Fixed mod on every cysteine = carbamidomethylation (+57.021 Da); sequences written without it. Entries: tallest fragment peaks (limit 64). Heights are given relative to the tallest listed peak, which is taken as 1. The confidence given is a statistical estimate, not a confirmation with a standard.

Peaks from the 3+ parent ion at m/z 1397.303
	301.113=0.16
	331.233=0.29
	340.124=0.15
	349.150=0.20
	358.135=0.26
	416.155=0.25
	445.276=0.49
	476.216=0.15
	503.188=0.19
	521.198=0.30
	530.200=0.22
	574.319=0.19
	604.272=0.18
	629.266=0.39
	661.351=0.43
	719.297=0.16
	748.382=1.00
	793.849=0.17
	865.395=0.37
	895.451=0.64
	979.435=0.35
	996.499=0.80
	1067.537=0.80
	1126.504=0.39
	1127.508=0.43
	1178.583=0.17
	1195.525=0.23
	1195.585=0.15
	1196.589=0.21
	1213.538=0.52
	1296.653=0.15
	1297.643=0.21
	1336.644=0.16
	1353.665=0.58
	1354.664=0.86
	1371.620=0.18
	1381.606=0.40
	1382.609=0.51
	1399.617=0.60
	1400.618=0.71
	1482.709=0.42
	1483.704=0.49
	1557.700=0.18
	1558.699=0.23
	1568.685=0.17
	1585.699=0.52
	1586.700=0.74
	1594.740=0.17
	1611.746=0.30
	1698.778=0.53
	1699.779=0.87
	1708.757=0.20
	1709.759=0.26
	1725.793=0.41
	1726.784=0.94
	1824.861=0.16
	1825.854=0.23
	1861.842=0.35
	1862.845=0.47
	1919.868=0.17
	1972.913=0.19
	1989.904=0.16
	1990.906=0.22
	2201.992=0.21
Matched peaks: {"331.233": "y3 +ALK", "445.276": "y4 +N", "574.319": "y5 +E", "661.351": "y6 +S", "748.382": "y7 +S", "895.451": "y8 +F", "996.499": "y9 +T", "1067.537": "y10 +A", "1195.585": "y11 +Q", "1296.653": "y12 +T", "1353.665": "y13 +G", "1482.709": "y14 +E", "1611.746": "y15 +E", "1725.793": "y16 +N", "1824.861": "y17 +V", "416.155": "b3 +NDW", "530.200": "b4 +N", "629.266": "b5 +V", "865.395": "b7 +VH", "979.435": "b8 +N", "1126.504": "b9 +F", "1213.538": "b10 +S", "1399.617": "b11 +W", "1585.699": "b12 +W", "1698.778": "b13 +I", "1861.842": "b14 +Y", "1989.904": "b16 +GA", "1336.644": "y13-NH3", "1708.757": "y16-NH3", "1127.508": "y22-H2O²⁺", "1195.525": "b10-H2O", "1381.606": "b11-H2O", "1371.620": "a11", "1557.700": "a12", "301.113": "int. AGGD", "349.150": "int. NFS", "476.216": "int. DFVN", "1196.589": "y11 isotope", "1354.664": "y13 isotope", "1382.609": "b11-H2O isotope", "1400.618": "b11 isotope", "1483.704": "y14 isotope", "1558.699": "a12 isotope", "1586.700": "b12 isotope", "1699.779": "b13 isotope", "1709.759": "y16-NH3 isotope", "1825.854": "y17 isotope", "1862.845": "b14 isotope", "1990.906": "b16 isotope"}
Best match: NDWNVVHNFSWWIYGAGGDFVNEEGTQATFSSENALK
Match confidence: confident
Elemental formula: C190H261N49O60 | Calculated mass: 4188.8878 Da | Matched intensity: 84% | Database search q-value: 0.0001 | Measured neutral mass: 4188.887 Da | Order not fixed by the main ion series: N1-W3, V6-H7, G15-A16, G17-F20, A35-K37

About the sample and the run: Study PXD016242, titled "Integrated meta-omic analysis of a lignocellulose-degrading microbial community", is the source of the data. Conditions of this sample: organism: SEM1b microbial consortium (Ruminiclostridium thermocellum, Coprothermobacter proteolyticus, Methanothermobacter thermautotrophicus and others); material: cells from culture; medium: spruce cellulose medium; time: 18 h. The protein sample was treated with trypsin for digestion. Acquisition: HCD on Q Exactive.